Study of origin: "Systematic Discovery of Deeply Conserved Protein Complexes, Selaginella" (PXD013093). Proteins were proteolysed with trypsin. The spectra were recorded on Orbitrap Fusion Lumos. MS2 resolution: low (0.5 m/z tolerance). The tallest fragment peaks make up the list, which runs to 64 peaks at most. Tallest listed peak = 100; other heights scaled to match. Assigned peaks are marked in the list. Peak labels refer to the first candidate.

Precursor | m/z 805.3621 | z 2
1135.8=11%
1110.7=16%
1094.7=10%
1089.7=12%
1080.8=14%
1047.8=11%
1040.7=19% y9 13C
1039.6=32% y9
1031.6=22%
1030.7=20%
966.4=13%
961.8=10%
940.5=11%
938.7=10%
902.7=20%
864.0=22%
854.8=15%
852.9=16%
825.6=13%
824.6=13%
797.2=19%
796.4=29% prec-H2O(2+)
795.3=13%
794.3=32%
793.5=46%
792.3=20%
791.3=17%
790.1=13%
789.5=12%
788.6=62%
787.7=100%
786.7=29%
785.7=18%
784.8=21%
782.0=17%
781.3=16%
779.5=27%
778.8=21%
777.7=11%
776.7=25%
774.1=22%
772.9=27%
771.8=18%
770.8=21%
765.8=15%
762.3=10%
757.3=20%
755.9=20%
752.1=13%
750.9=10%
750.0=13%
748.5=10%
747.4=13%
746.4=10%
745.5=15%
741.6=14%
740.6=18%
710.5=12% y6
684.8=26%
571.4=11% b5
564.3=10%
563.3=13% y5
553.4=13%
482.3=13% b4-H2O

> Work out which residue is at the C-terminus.
R = arginine.

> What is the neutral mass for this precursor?
1608.710 Da, the result of (m/z minus 1.00728) times 2.

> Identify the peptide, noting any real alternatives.
ELQEATNNFSEDGR
Confidence: very high
Other contenders: n/a

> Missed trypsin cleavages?
No.

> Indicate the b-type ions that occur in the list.
b5.